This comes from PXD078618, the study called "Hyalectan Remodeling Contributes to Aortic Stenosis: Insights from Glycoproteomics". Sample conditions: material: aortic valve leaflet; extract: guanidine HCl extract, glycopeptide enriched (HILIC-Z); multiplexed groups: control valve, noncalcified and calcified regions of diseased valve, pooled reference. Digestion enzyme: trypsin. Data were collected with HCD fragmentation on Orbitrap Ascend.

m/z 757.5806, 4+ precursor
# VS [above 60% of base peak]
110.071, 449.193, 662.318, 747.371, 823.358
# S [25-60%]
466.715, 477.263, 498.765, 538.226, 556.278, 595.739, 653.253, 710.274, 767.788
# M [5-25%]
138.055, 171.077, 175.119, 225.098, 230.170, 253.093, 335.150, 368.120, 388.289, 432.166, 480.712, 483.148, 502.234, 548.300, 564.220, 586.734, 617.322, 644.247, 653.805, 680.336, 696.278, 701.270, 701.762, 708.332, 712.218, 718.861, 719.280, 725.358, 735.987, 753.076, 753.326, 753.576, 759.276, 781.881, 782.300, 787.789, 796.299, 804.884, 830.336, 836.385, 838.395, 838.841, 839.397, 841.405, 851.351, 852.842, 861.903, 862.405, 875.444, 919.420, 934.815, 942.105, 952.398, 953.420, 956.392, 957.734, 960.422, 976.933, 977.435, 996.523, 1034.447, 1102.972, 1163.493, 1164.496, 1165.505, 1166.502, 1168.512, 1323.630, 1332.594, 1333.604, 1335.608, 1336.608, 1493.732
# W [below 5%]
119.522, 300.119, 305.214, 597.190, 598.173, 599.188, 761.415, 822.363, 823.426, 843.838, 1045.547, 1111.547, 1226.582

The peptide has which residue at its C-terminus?
That is arginine (R).

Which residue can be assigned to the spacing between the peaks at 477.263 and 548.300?
The separation is 71.037, consistent with alanine (A) at residue mass 71.037.

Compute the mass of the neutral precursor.
Computed: 3026.293 Da. Method: (m/z − 1.00728) × 4.

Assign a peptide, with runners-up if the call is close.
(tmtpro)-GDAC(cam)DHDDDNDGIPDDK(tmtpro)DNC(cam)R
Probability correct: 99%

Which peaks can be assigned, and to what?
110.071	imm. H
747.371	y10^2+
823.358	b5
662.318	y8^2+
449.193	y3
477.263	b2
538.226	b7^2+
653.253	b9^2+
556.278	y6^2+
498.765	y5^2+
767.788	b11^2+
710.274	b10^2+
595.739	b8^2+
1323.630	y8
796.299	b12^2+
175.119	y1
548.300	b3
480.712	b6^2+
753.326	parent-NH3^4+
253.093	internal DH
804.884	y11^2+
977.435	y14^2+ iso1
753.576	parent-NH3^4+ iso1
862.405	y12^2+ iso1
708.332	b4
1034.447	y15^2+
861.903	y12^2+
852.842	b13^2+
759.276	b11-NH3^2+
564.220	y4
976.933	y14^2+
787.789	b12-NH3^2+
919.420	y13^2+
875.444	internal PDDK(tmtpro)D
368.120	internal DHD
644.247	b9-H2O^2+
996.523	y5
753.076	parent-H2O^4+
225.098	y3^2+
680.336	a4
701.270	b10-H2O^2+
335.150	y2
483.148	internal DHDD
701.762	b10-NH3^2+
718.861	y9^2+
1102.972	y16^2+
653.805	y8-NH3^2+
432.166	y3-NH3
960.422	b6
1493.732	y10
586.734	b8-H2O^2+
1111.547	y6
305.214	tag ion
843.838	b13-H2O^2+
1226.582	y7

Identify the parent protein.
Thrombospondin-1 (THBS1, P07996), residues 891 to 911.